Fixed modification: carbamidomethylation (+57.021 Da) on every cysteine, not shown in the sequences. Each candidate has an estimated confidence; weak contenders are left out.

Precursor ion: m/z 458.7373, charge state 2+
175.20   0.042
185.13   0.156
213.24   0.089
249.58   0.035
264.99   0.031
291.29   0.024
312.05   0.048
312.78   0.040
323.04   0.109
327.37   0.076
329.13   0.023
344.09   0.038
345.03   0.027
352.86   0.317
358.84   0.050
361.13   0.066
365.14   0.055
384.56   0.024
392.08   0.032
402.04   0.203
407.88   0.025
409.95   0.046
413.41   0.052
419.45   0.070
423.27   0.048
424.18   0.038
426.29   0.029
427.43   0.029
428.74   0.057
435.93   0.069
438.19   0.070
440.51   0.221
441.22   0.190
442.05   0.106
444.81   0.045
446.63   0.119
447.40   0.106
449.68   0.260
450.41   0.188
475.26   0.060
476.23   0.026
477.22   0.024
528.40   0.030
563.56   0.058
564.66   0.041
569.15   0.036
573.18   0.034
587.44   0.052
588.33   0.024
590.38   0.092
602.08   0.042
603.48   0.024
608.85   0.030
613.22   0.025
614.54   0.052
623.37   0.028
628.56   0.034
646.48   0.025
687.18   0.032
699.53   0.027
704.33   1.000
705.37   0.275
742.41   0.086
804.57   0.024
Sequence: LVNDYHR, probability 99%
Molecular formula: C40H61N13O12
Calculated mass: 915.4563 Da
Precursor error: +4.1 ppm
Backbone bonds with an ion: 4 of 6
Protein: Aminopeptidase P1, putative (Tb03.30P12.1110, Q57ZA2)
Residues: 573-579
Matched peaks:
  175.20 y1
  185.13 a2
  213.24 b2
  327.37 b3
  352.86 y5(2+)
  449.68 parent-H2O(2+)
  475.26 y3
  476.23 y3+i
  590.38 y4
  704.33 y5
  705.37 y5+i
  742.41 b6

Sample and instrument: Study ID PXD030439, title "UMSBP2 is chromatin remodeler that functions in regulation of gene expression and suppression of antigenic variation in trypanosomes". The analysed material came from Trypanosoma brucei. Experimental condition: material: cell lysate; treatment: affinity pull-down with TbUMSBP2 bait; extract: high-salt eluate, SDS-PAGE gel band, tryptic digest. Digestion protease: trypsin. Acquisition: CID on LTQ Orbitrap. Low-resolution MS/MS; allow 0.5 m/z on fragment masses.